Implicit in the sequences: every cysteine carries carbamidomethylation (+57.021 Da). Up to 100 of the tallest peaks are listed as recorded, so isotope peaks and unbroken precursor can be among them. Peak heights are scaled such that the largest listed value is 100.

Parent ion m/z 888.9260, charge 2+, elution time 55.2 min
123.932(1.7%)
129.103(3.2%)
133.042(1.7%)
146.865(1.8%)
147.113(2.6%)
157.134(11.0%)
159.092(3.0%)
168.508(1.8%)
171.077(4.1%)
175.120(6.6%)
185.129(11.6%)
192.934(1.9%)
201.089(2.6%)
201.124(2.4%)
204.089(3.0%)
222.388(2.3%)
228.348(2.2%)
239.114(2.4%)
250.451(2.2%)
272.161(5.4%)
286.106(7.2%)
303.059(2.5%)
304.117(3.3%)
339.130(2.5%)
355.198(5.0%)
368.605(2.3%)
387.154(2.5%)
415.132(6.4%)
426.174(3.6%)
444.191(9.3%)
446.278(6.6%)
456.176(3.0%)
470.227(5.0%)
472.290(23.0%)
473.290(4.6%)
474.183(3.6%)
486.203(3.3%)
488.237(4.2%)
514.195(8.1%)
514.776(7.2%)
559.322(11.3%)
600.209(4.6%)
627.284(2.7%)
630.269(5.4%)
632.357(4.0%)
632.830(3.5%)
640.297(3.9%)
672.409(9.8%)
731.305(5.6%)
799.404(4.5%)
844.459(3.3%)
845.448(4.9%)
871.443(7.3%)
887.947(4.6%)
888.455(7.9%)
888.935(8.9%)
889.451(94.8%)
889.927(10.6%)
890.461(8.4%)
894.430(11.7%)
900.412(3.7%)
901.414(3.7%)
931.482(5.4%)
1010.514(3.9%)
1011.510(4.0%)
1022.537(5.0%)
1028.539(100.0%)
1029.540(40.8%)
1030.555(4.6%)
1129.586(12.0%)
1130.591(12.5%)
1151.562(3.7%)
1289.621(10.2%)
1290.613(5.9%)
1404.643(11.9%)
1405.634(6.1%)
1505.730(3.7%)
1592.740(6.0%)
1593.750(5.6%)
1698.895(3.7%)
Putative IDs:
1. ALSTDCTPSGDLSPLSR	near certain, 99%
Mods: only the fixed ones
Calculated mass: 1775.8360 Da
Mass error: +0.8 ppm
Share of listed intensity explained: 54%
Bond coverage: 12 of 16
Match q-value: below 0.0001
Observed mass: 1775.837 Da
Peak assignments: {"175.120": "y1", "472.290": "y4", "559.322": "y5", "672.409": "y6", "844.459": "y8", "931.482": "y9", "1028.539": "y10", "514.776": "y10++", "1129.586": "y11", "1289.621": "y12", "1404.643": "y13", "1592.740": "y15", "185.129": "b2", "272.161": "b3", "488.237": "b5", "1011.510": "y10-NH3", "355.198": "b4-H2O", "470.227": "b5-H2O", "731.305": "b7-H2O", "157.134": "a2", "888.935": "precursor++", "201.124": "internal LS", "286.106": "internal STD-H2O", "304.117": "internal STD", "133.042": "immonium C(cam)", "473.290": "y4 M+1", "1029.540": "y10 M+1", "1130.591": "y11 M+1", "1290.613": "y12 M+1", "1405.634": "y13 M+1", "1593.750": "y15 M+1"}

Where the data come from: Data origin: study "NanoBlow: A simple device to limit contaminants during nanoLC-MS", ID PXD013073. This one is from Mus musculus. Conditions of this sample: material: brain tryptic digest; dose: 100 ng peptide injected. Enzyme: trypsin. Instrument and fragmentation method: Q Exactive, HCD.